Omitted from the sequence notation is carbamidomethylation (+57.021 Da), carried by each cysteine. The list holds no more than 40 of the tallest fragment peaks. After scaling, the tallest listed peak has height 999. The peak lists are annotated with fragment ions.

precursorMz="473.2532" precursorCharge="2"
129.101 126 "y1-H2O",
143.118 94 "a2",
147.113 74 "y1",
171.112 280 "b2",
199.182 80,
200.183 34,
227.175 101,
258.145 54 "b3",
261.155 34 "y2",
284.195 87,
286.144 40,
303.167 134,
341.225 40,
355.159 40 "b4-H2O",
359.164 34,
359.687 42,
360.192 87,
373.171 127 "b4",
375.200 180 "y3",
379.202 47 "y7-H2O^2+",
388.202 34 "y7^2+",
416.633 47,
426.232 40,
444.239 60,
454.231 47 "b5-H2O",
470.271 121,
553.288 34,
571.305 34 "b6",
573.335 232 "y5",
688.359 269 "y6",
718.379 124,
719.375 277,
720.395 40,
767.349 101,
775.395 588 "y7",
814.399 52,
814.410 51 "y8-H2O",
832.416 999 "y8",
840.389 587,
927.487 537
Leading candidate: LGSDVVNNK
Certainty: secure
PTMs: none
Monoisotopic mass: 944.4927 Da
Error: -0.9 ppm
Backbone bonds with an ion: 7 of 8
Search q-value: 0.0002
Stretches of unproven order: none

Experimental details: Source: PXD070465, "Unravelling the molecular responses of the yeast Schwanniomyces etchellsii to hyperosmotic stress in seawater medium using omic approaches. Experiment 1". Sample conditions: organism: Schwanniomyces etchellsii; strain: CECT 11406; material: yeast cells. Protease: trypsin. Spectrometer: TripleTOF 6600+.